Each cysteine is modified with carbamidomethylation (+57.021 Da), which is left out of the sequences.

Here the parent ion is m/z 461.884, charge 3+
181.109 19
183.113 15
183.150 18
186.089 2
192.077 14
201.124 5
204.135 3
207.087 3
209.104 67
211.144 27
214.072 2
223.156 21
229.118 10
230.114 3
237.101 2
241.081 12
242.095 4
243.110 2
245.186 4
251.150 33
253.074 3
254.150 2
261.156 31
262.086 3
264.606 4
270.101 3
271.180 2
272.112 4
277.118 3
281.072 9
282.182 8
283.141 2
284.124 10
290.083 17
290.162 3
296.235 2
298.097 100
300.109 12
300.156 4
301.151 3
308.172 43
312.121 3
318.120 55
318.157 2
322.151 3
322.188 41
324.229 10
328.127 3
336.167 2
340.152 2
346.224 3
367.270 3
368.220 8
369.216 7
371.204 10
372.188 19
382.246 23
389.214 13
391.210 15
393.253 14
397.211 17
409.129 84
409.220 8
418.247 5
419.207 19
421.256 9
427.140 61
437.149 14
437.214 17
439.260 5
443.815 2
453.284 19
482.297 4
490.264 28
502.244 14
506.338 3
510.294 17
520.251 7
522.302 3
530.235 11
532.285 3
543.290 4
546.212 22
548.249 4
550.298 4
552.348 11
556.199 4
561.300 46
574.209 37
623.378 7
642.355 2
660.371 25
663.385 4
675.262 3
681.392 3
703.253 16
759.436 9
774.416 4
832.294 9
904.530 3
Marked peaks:
245.186 → y2
382.246 → y3
453.284 → y4
552.348 → y5
681.392 → y6
298.097 → b2
427.140 → b3
214.072 → b3++
574.209 → b4
703.253 → b5
832.294 → b6
663.385 → y6-H2O
409.129 → b3-H2O
556.199 → b4-H2O
270.101 → a2
546.212 → a4
300.156 → int. EVA
308.172 → int. VAH
322.188 → int. AHL
421.256 → int. VAHL
437.149 → int. CEF
437.214 → int. EVAH
Top candidate: HCEFEEVAHLL, 99%
Modifications: only the fixed ones | Formula: C61H90N16O19S | Explained intensity: 40% | Backbone bonds with an ion: 8 of 10 | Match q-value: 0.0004 | Measured neutral mass: 1382.630 Da | Peptide ends: one end was not made by the enzyme | Order taken from the database: H1-C2

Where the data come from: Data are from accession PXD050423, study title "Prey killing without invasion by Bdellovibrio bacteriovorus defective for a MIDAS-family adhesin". Proteomics of empty E. coli prey bdelloplasts left after predation by a Bdellovibrio bacteriovorus mutant lacking the MIDAS adhesin gene bd0875. The aim was to show that predator proteins secreted during failed invasion remain in the dead prey. A single enriched sample was analysed. enzyme=trypsin. Spectra from Q Exactive, fragmentation method HCD.